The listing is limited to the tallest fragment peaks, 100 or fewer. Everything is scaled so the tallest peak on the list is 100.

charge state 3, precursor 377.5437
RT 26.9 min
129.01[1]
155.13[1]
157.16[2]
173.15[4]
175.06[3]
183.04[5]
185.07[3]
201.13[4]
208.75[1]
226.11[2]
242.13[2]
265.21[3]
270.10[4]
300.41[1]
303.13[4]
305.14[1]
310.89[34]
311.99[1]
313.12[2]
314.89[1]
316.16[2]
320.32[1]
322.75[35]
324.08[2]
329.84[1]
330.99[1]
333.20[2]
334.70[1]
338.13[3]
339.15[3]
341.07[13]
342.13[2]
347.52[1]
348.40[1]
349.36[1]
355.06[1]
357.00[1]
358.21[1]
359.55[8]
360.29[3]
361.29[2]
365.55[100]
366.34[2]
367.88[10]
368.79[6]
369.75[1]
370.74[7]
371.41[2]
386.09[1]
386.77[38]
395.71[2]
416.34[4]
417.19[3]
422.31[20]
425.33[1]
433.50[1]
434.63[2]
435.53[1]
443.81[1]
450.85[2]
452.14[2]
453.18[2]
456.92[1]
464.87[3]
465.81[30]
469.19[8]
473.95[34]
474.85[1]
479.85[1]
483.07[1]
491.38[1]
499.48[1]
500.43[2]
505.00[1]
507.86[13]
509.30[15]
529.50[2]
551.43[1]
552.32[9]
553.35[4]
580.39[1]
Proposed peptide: EASAQDIIKR
Confidence: confident, 99%
Precursor mass error: +0.1 ppm; Explained intensity: 38%; From protein: SseB protein N-terminal domain-containing protein (SAMN02745229_03530, A0A1M6DHJ7); Neutral mass: 1129.609 Da; Order not fixed by the main ion series: E1-A2
Marked peaks: a2+ at 173.15, y1+ at 175.06, b2+ at 201.13, b3-H2O+ at 270.10, y2+ at 303.13, y8+++ at 310.89, y5++ at 322.75, b4-H2O+ at 341.07, y6++ at 386.77, y3+ at 416.34, y7++ at 422.31, y8++ at 465.81, y4+ at 529.50

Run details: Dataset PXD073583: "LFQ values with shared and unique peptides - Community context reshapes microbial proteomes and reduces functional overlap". Recorded for this sample: medium: YCFA medium. Digest: trypsin. Tandem mass spectra were obtained by CID. Fragments were measured at unit resolution, so match them within 0.5 m/z.